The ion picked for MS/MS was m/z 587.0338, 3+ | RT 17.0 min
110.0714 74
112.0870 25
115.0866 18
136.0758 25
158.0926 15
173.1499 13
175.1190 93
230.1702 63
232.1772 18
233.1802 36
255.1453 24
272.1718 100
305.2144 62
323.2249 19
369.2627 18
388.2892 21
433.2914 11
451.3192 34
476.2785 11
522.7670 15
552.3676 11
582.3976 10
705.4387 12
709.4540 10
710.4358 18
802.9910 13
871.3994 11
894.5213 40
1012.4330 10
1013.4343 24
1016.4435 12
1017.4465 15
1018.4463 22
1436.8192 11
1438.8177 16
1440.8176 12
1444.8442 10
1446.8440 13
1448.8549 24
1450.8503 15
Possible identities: {"(tmtpro)-K(tmtpro)QPSGTTK(tmtpro)": "90%"}
Chemical formula: C59[13C]21H138N14[15N]6O22
Theoretical neutral mass: 1758.0821 Da
Error: -1.4 ppm
Residues the ladder does not order: P3-S4, G5-T6
Explained peaks: tag ion at 305.2144 | y6+ at 894.5213 | y1+ at 451.3192 | b1++ at 369.2627 | y4+ at 710.4358 | y2+ at 552.3676 | b2++ at 433.2914

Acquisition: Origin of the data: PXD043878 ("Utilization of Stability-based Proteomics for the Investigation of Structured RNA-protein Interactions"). The analysed material came from Homo sapiens. Recorded for this sample: strain: LNCaP; material: nuclear lysate. The enzyme used for digestion was trypsin. Which instrument and fragmentation? Orbitrap Exploris 480 and HCD.